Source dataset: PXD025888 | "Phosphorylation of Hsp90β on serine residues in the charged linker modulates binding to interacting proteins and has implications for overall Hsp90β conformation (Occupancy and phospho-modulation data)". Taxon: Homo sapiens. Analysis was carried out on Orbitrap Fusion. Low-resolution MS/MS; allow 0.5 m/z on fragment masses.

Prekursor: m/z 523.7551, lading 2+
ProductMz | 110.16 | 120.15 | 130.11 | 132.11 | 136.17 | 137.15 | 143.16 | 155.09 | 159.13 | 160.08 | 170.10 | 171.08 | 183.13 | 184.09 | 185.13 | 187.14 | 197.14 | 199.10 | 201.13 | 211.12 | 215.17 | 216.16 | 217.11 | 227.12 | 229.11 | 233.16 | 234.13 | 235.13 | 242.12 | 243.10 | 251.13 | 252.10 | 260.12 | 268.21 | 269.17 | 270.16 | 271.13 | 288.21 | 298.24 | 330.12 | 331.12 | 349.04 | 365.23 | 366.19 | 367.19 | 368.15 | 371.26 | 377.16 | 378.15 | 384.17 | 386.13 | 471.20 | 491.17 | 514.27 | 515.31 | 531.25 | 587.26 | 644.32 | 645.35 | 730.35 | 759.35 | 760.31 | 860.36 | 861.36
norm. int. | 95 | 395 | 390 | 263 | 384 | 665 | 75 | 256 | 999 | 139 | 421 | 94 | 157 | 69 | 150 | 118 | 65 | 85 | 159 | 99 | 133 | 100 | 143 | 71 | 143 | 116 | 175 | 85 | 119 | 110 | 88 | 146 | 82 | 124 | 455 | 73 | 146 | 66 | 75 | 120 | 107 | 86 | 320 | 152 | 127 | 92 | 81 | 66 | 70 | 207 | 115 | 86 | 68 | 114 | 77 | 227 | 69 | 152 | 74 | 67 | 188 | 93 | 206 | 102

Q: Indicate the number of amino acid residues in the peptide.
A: Residue count: 8.

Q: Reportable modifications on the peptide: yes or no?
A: Yes, specifically a heavy SILAC label on K8.

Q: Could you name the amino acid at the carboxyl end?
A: Residue: lysine (K).

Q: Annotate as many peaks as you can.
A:
155.09  y1 +K(+8)
269.17  y2 +N
384.17  y3 +D
531.25  y4 +F
644.32  y5 +L
759.35  y6 +D
860.36  y7 +T
288.21  b2 +WT
137.15  y1-H2O
251.13  y2-H2O
252.10  y2-NH3
260.12  a2
120.15  imm. F
861.36  y7 iso1

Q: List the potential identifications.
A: WTDLFDNK(+8)
Probability correct: 0.99

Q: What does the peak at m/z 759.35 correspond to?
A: m/z 759.35 represents y6, namely the last 6 residues (DLFDNK), charge 1+.

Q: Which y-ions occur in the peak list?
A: y1, y2, y3, y4, y5, y6 and y7.

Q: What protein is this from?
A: Tripeptidyl-peptidase 2 (TPP2, P29144), residues 1173 to 1180.

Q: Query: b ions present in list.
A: b2.